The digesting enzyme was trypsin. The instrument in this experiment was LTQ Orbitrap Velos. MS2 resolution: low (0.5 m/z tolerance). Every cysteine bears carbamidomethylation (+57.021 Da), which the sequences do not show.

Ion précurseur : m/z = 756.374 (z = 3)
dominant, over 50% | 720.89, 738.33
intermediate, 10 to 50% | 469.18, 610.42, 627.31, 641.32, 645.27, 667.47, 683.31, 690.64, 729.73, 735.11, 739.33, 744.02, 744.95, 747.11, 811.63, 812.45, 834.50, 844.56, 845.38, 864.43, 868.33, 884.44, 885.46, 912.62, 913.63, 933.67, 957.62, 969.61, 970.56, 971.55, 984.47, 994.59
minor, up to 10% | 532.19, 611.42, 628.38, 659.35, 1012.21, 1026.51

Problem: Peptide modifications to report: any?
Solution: Affirmative: a heavy SILAC label on K8 and a heavy SILAC label on R18.

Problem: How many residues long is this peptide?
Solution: 18 residues.

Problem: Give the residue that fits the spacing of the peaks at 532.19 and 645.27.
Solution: The match is leucine or isoleucine (L/I): gap 113.08, residue mass 113.08.

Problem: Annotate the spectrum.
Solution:
- 738.33: b12-H2O++
- 747.11: b12++
- 868.33: b14++
- 984.47: b16++
- 683.31: b5
- 627.31: y5-H2O
- 645.27: y5
- 641.32: b10++
- 532.19: y4

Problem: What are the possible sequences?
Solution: DYFEQYGK(+8.01)IEVIEIMTDR(+10.01)
ID confidence: confident